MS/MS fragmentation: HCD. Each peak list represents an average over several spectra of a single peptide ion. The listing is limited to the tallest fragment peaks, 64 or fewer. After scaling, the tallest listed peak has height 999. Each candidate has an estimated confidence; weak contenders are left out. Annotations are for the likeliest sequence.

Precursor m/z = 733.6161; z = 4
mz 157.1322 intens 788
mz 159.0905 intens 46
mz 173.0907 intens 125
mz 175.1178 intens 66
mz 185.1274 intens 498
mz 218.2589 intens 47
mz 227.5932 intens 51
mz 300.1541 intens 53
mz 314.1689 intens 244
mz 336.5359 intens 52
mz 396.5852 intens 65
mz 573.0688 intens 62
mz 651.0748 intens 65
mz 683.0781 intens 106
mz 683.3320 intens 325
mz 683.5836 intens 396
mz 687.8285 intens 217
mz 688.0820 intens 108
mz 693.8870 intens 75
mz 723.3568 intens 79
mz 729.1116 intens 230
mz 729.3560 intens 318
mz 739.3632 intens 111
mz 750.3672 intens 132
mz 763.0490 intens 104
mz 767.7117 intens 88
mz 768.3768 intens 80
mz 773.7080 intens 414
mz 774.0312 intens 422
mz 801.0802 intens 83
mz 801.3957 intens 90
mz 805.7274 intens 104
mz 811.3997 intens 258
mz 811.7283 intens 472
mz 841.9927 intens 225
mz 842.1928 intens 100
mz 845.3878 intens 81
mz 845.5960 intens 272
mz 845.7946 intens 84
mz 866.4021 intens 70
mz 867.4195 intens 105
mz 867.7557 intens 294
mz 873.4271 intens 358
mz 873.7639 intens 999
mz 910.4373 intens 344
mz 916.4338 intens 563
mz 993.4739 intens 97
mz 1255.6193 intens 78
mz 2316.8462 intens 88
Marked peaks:
mz,ion
175.1178,y1 +R
768.3768,y18+++
873.4271,y20+++ +W[Oxidation]L
916.4338,y21+++ +E
185.1274,b2 +AL
314.1689,b3 +E
993.4739,y15-H2O++
157.1322,a2
729.1116,p-H2O++++
729.3560,p-NH3++++
300.1541,internal LAD
159.0905,Imm-W
873.7639,y20+++ iso1
Best candidate: ALEW[Oxidation]LADIWWDDK[Oxidation]KHYNPSLKDR [long shot, 25%]; else ALEWLADIWW[Oxidation]DDK[Oxidation]KHYNPSLKDR [long shot, 10%]; else ALEWLADIW[Oxidation]WDDK[Oxidation]KHYNPSLKDR [long shot, 10%]; else ALEWLADIWWDDK[Oxidation]KH[Oxidation]YNPSLKDR [long shot, 5%]
Positional isomers that this scan does not fully resolve.